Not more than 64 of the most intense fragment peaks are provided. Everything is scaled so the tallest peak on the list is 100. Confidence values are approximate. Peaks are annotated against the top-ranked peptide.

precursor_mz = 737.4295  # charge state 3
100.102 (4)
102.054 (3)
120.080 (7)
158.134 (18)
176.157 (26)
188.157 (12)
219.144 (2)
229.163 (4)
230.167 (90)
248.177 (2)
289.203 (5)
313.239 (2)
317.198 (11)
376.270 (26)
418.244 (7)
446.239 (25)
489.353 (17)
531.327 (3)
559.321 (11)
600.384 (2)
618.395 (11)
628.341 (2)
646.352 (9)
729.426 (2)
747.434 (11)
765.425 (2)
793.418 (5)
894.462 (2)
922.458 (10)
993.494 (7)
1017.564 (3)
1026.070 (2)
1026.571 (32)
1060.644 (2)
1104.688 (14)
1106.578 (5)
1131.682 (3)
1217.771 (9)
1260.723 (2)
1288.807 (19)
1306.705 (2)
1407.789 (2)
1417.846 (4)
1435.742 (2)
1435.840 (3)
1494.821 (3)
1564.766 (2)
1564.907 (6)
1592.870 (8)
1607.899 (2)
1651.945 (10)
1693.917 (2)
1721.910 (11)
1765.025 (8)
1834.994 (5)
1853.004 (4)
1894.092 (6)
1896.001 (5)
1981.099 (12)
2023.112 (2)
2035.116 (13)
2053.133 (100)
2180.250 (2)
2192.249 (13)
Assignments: {"102.054": "imm. E", "120.080": "imm. F", "230.167": "tag ion", "289.203": "a1", "317.198": "b1", "376.270": "y1", "418.244": "a2", "446.239": "b2", "489.353": "y2", "531.327": "a3", "559.321": "b3", "600.384": "y3-H2O", "618.395": "y3", "628.341": "b4-H2O", "646.352": "b4", "729.426": "y4-H2O", "747.434": "y4", "765.425": "a5", "793.418": "b5", "894.462": "a6", "922.458": "b6", "993.494": "b7", "1104.688": "y5", "1106.578": "b8", "1217.771": "y6", "1288.807": "y7", "1417.846": "y8", "1564.907": "y9", "1592.870": "b10", "1651.945": "y10", "1693.917": "a11", "1721.910": "b11", "1765.025": "y11", "1834.994": "b12"}
ID: (tmt)-SELSFEALK(tmt)EELK(tmt)
Confidence: confident
Not ruled out: none
Elemental formula: C92[13C]12H171N18[15N]3O30 | Calculated mass: 2209.2814 Da | Error: -6.7 ppm | Backbone bonds with an ion: 12 of 12 | Protein: ADF-H domain-containing protein (NEMVEDRAFT_v1g236923, A7S4X7) | Position in protein: 125-137 | Organism: Nematostella vectensis | Order not fixed by the main ion series: none

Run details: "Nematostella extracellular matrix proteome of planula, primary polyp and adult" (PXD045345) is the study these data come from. Taxon: Nematostella vectensis. Sample details: material: decellularized mesoglea (extracellular matrix). Enzymatic digestion was performed using trypsin. For these measurements the instrument was Q Exactive.